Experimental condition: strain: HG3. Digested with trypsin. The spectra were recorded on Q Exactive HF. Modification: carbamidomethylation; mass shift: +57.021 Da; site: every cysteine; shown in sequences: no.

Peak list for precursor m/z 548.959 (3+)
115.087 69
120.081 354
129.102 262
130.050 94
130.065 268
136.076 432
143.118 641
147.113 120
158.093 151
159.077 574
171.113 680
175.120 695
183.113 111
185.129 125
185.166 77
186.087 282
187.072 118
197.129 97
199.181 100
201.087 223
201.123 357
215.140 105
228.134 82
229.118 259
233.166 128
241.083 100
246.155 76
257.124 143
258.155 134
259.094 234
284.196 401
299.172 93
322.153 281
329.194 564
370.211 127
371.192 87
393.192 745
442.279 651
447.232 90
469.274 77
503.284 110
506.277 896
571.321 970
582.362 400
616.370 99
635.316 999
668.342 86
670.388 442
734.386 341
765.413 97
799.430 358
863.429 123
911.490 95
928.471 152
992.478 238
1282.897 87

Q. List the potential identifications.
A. VALLNAAEEVELAM[+15.9949]R
ID confidence: 0.99
Competing matches: -

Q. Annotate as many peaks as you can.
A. 143.118 (a2) | 158.093 (y1-NH3) | 171.113 (b2) | 175.120 (y1) | 185.129 (internal AL) | 186.087 (internal NA) | 201.087 (internal AE) | 201.123 (internal EV-CO) | 228.134 (internal LN) | 229.118 (internal EV) | 241.083 (internal EE-H2O) | 257.124 (internal NAA) | 258.155 (y2-CH4SO) | 259.094 (internal EE) | 284.196 (b3) | 299.172 (internal LNA) | 322.153 (y2) | 329.194 (y3-CH4SO) | 370.211 (internal LNAA) | 393.192 (y3) | 442.279 (y4-CH4SO) | 506.277 (y4) | 571.321 (y5-CH4SO) | 582.362 (b6) | 635.316 (y5) | 670.388 (y6-CH4SO) | 734.386 (y6) | 765.413 (b8-NH3) | 799.430 (y7-CH4SO) | 863.429 (y7) | 911.490 (b9) | 928.471 (y8-CH4SO) | 992.478 (y8)